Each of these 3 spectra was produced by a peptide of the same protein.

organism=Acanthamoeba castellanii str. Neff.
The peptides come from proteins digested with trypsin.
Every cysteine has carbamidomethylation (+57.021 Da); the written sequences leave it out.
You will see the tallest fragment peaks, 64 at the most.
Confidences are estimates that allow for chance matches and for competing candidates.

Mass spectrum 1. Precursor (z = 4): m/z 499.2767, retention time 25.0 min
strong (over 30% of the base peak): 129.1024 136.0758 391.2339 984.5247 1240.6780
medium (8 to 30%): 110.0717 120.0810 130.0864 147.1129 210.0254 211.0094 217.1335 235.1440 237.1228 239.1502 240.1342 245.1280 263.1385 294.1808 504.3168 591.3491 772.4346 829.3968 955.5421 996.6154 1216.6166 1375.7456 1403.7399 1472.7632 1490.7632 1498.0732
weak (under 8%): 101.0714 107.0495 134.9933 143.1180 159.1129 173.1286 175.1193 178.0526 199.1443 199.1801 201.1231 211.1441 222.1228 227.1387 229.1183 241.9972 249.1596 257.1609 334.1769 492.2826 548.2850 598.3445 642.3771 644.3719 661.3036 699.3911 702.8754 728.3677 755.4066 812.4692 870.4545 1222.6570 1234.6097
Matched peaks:
| m/z | ion |
|---|---|
| 147.1129 | y1+ |
| 294.1808 | y2+ |
| 391.2339 | y3+ |
| 504.3168 | y4+ |
| 591.3491 | y5+ |
| 257.1609 | b2+ |
| 955.5421 | b8+ |
| 1240.6780 | b11+ |
| 1403.7399 | b12+ |
| 1490.7632 | b13+ |
| 129.1024 | y1-H2O+ |
| 130.0864 | y1-NH3+ |
| 239.1502 | b2-H2O+ |
| 240.1342 | b2-NH3+ |
| 120.0810 | b2-H2O++ |
| 1222.6570 | b11-H2O+ |
| 1472.7632 | b13-H2O+ |
| 1375.7456 | a12+ |
| 173.1286 | int SI-CO |
| 201.1231 | int SI |
| 211.1441 | int PL |
| 217.1335 | int PF-CO |
| 245.1280 | int PF |
| 598.3445 | int PLLHH |
| 699.3911 | int PLLHHT |
| 101.0714 | Imm-Q |
| 110.0717 | Imm-H |
| 136.0758 | Imm-Y |
What it could be:
#1 KQPLLHHTLGDYSIPFK (0.99)

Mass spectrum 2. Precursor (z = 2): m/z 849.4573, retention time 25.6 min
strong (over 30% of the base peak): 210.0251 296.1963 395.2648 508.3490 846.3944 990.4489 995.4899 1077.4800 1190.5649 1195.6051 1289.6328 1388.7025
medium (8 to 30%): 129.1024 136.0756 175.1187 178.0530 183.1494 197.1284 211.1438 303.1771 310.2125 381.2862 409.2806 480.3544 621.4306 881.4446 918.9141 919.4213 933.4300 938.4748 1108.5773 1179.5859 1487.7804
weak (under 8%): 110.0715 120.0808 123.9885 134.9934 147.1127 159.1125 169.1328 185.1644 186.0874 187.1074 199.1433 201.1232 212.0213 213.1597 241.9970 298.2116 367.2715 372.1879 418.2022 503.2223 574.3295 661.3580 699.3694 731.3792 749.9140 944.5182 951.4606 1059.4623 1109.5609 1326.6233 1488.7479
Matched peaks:
| m/z | ion |
|---|---|
| 175.1187 | y1+ |
| 303.1771 | y2+ |
| 418.2022 | y3+ |
| 846.3944 | y7+ |
| 933.4300 | y8+ |
| 990.4489 | y9+ |
| 1077.4800 | y10+ |
| 1190.5649 | y11+ |
| 1289.6328 | y12+ |
| 1388.7025 | y13+ |
| 1487.7804 | y14+ |
| 211.1438 | b2+ |
| 310.2125 | b3+ |
| 409.2806 | b4+ |
| 508.3490 | b5+ |
| 621.4306 | b6+ |
| 1059.4623 | y10-H2O+ |
| 183.1494 | a2+ |
| 381.2862 | a4+ |
| 480.3544 | a5+ |
| 169.1328 | int PV-CO |
| 185.1644 | int VI-CO |
| 197.1284 | int PV |
| 199.1433 | int VV |
| 201.1232 | int IS |
| 213.1597 | int VI |
| 296.1963 | int PVV |
| 298.2116 | int VVV |
| 395.2648 | int PVVV |
What it could be:
#1 IPVVVISGSPTTEDQR (0.99)
Likely also present: SVANMSLGGGYSATLNR, charge 2, m/z 849.42; its peaks: b2+ 187.1074, b4+ 372.1879, y5+ 574.3295, y6+ 661.3580, y8+ 881.4446, y9+ 938.4748, y10+ 995.4899, y11+ 1108.5773, y12+ 1195.6051

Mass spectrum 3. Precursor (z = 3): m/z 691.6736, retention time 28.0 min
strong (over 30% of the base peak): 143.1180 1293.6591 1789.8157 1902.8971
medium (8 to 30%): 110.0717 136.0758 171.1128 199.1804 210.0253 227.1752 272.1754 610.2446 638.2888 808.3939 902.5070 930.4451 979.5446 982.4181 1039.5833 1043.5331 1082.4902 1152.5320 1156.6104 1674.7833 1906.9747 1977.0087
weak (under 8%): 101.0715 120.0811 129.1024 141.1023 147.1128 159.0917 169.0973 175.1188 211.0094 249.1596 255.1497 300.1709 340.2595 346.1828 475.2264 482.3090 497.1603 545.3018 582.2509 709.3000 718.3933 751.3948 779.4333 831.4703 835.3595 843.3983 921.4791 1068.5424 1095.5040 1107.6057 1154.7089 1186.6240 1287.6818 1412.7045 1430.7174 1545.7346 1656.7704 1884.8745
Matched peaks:
| m/z | ion |
|---|---|
| 175.1188 | y1+ |
| 346.1828 | y3+ |
| 475.2264 | y4+ |
| 638.2888 | y5+ |
| 808.3939 | y7+ |
| 921.4791 | y8+ |
| 1068.5424 | y9+ |
| 1293.6591 | y11+ |
| 1430.7174 | y12+ |
| 1545.7346 | y13+ |
| 1674.7833 | y14+ |
| 1789.8157 | y15+ |
| 1902.8971 | y16+ |
| 171.1128 | b2+ |
| 1152.5320 | b10+ |
| 1412.7045 | y12-H2O+ |
| 1656.7704 | y14-H2O+ |
| 1884.8745 | y16-H2O+ |
| 143.1180 | a2+ |
| 497.1603 | int DEDH |
| 101.0715 | Imm-Q |
| 110.0717 | Imm-H |
| 120.0811 | Imm-F |
| 136.0758 | Imm-Y |
What it could be:
#1 AVIDEDHPQFIGLYEGNR (0.99)

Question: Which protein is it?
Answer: Pyruvate decarboxylase (ACA1_097280, L8GJP7).

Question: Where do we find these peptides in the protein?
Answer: IPVVVISGSPTTEDQR (97-112), KQPLLHHTLGDYSIPFK (113-129), AVIDEDHPQFIGLYEGNR (251-268).

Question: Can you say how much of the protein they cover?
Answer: covered=51; length=582 residues; coverage=9%